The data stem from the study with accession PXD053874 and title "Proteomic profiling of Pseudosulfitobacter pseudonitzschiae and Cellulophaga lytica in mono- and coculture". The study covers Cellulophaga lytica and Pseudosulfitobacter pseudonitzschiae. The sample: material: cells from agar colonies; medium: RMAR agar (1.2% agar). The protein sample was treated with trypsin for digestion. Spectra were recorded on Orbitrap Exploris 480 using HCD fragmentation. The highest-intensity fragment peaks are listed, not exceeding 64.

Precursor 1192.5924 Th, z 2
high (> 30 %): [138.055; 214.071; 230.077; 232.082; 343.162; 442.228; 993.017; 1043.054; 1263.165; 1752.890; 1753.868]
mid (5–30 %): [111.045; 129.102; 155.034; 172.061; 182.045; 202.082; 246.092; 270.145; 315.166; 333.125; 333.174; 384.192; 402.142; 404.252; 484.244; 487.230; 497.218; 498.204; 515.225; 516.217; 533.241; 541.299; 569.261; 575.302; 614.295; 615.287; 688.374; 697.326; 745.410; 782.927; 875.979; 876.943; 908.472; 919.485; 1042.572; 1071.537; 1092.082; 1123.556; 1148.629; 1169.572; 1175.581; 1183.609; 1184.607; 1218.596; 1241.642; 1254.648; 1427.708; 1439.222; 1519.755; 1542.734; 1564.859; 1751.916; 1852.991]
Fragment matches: [(333.174, "y3"), (575.302, "y5"), (745.410, "y7"), (908.472, "y8"), (1071.537, "y9"), (1184.607, "y10"), (1241.642, "y11"), (1427.708, "y13"), (1542.734, "y14"), (1752.890, "y16"), (876.943, "y16^2+"), (246.092, "b2"), (333.125, "b3"), (533.241, "b5"), (129.102, "y1-18"), (315.166, "y3-18"), (402.142, "b4-18"), (515.225, "b5-18"), (516.217, "b5-17"), (614.295, "b6-18"), (615.287, "b6-17"), (569.261, "internal PIN(deam)GEG")]
Candidate: MNSSIVPIN(deam)GEGLYYGLEIGEK
Estimated probability: 0.99
Alternative assignments: none
PTMs: deamidation on N9 | Elemental formula: C106H166N24O36S | Explained intensity: 28% | Cleavages seen: 13 of 21 | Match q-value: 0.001 | Protein match: RagB/SusD domain-containing protein (Celly_2490, F0RI26) | Location: 346-367 | Protein's organism: Cellulophaga lytica | Stretches of unproven order: M1-N2, S4-I5, P7-I8, G10-E11, G16-L17, E18-I19, G20-K22